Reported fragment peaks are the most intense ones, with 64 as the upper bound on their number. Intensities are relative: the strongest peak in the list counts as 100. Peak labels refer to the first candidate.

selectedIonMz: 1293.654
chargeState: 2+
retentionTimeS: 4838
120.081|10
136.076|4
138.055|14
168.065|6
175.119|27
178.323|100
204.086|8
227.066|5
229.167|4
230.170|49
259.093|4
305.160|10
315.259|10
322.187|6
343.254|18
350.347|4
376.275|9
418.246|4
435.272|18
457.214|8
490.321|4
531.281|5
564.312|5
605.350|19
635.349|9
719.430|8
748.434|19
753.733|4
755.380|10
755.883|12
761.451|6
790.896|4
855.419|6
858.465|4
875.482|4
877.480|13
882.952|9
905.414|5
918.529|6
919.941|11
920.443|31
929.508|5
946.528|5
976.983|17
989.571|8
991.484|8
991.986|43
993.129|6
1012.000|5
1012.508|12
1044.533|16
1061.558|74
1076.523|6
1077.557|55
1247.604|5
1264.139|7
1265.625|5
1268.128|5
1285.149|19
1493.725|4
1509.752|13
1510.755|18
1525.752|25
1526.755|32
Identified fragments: 175.119 -> y1 +R; 322.187 -> y2 +F; 435.272 -> y3 +I; 564.312 -> y4 +E; 635.349 -> y5 +A; 748.434 -> y6 +L; 877.480 -> y7 +E; 1077.557 -> y9 +AE; 1525.752 -> y13; 991.484 -> y17 2+; 343.254 -> b1 +[TMT6plex]-I; 490.321 -> b2 +F; 605.350 -> b3 +D; 761.451 -> b4 +R; 946.528 -> b6 +NA; 1061.558 -> b7 +D; 1509.752 -> b11; 755.380 -> b11 2+; 790.896 -> b12 2+ +A; 855.419 -> b13 2+ +E; 919.941 -> b14 2+ +E; 1012.000 -> b16 2+ +LA; 1076.523 -> b17 2+ +E; 305.160 -> y2-NH3; 418.246 -> y3-NH3; 858.465 -> b5-NH3; 929.508 -> b6-NH3; 1044.533 -> b7-NH3; 315.259 -> a1; 918.529 -> a6; 1285.149 -> prec-NH3 2+; 259.093 -> int EE; 457.214 -> int DRNA; 120.081 -> Imm-F; 136.076 -> Imm-Y; 230.170 -> cleaved tag; 755.883 -> b11 2+ 13C; 1012.508 -> b16 2+ 13C; 1510.755 -> b11 13C; 1526.755 -> y13 13C
Ranking:
- [TMT6plex]-IFDRNADGYIDAEELAEIFR [99%]
Chemical formula: C113[13C]4H177N28[15N]O37
Bond coverage: 15 of 19
Protein match: Troponin C, skeletal muscle (Tnnc2, P20801)
Location: 102-121
Measured neutral mass: 2585.293 Da
Order taken from the database: N5-A6, G8-D11

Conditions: The sample under study is from Mus musculus. Tissue proteins extracted, trypsin digested, TMT 10-plex labeled and pooled; acetyl-lysine immunoaffinity enrichment, then TiO2 phosphopeptide enrichment of flow-through; 2D nanoLC-MS/MS on Dionex UltiMate 3000 with Orbitrap Fusion Lumos, MS2 quantification. Sample conditions: strain: C57BL/6J; material: quadriceps muscle; extract: TiO2 phosphopeptide enrichment (acetyl-lysine flow-through); sex: male; mixed groups: young, aged, aged + Corylin, pooled reference. enzyme=trypsin. Source instrument: Orbitrap Fusion Lumos.